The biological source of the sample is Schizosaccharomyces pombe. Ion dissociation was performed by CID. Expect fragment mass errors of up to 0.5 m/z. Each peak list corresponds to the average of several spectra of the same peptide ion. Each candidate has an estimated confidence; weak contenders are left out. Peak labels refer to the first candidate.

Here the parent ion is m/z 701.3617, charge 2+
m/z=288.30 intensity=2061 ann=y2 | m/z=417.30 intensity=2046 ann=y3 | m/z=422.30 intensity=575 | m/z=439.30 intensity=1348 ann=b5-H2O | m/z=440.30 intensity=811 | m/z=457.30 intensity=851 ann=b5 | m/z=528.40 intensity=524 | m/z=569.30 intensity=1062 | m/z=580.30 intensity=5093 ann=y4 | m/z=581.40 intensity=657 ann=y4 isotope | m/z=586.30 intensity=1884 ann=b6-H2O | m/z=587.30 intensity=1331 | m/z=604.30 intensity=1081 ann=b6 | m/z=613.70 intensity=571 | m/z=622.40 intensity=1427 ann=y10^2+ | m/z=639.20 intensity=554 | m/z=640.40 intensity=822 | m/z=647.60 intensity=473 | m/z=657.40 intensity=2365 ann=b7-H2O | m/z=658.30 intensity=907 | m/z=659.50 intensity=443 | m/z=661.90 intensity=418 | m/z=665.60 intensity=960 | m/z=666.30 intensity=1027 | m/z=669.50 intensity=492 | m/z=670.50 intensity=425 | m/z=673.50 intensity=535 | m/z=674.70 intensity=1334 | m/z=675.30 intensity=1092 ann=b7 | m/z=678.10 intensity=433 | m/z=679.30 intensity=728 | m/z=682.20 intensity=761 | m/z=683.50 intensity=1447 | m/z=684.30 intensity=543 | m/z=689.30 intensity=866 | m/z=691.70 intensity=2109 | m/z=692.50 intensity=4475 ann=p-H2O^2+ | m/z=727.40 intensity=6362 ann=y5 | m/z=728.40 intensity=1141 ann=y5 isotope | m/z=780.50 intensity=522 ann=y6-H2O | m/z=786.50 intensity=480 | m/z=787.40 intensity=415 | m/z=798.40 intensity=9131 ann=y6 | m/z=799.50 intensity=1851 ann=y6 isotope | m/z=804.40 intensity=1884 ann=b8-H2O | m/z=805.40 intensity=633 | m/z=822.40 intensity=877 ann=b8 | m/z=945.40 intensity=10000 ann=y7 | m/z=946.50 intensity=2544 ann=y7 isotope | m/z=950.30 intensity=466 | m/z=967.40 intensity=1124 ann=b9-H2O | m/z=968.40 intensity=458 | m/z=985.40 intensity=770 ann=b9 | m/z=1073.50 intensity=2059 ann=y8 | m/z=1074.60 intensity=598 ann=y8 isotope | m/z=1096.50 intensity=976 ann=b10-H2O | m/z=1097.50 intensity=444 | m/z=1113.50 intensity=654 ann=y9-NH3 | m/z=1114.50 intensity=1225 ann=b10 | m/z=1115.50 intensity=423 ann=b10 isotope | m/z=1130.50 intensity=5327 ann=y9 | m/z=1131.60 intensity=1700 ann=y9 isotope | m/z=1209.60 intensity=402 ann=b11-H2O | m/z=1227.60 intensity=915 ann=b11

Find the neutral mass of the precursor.
With 1.00728 as the proton mass, (m/z − 1.00728) × 2 = 1400.709 Da.

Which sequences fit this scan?
TGLGQFAFYEIR
How sure: firm, 99%

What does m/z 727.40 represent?
m/z 727.40 is identified as y5, representing the last 5 residues (FYEIR), charge 1+.